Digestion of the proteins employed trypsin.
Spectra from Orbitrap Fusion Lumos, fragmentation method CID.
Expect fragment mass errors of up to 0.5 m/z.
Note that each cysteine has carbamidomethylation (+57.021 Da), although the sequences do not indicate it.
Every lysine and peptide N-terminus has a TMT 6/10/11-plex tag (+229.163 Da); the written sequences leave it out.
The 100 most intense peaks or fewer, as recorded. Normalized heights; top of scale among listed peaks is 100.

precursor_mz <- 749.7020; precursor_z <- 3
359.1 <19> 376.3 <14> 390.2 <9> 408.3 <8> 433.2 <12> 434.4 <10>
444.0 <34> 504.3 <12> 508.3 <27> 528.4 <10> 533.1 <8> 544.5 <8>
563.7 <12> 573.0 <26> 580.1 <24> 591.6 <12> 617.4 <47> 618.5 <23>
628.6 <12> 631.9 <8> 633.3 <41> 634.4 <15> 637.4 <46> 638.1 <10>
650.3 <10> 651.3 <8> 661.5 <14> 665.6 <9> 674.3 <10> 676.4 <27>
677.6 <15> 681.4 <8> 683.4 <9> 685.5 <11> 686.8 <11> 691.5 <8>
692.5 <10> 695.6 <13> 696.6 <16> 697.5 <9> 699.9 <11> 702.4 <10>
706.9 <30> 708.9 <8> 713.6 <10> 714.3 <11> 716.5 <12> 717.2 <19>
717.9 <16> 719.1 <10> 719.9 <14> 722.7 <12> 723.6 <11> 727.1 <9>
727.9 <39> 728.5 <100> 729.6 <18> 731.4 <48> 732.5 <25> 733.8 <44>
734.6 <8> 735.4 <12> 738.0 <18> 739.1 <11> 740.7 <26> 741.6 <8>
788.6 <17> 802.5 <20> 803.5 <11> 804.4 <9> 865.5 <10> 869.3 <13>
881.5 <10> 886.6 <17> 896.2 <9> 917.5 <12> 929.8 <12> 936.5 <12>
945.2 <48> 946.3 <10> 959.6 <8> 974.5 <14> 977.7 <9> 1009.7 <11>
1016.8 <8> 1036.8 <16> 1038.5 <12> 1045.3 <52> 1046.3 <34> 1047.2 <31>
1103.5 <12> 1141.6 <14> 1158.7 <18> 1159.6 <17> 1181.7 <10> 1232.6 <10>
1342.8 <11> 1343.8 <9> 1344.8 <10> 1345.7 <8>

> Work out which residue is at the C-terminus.
That is arginine (R).

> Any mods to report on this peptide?
No modification to report.

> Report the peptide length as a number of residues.
Peptide length = 15 residues.

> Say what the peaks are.
716.5 [y4], 886.6 [y6], 444.0 [y6^2], 508.3 [y7^2], 573.0 [y8^2], 637.4 [y9^2], 390.2 [b1], 504.3 [b2], 633.3 [b3], 974.5 [b6], 1103.5 [b7], 1232.6 [b8], 681.4 [b9^2], 945.2 [b12^2], 634.4 [b3 13C]

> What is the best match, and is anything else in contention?
CNEDPEEEEGLKPSR
Estimated confidence: 99%
Also possible: none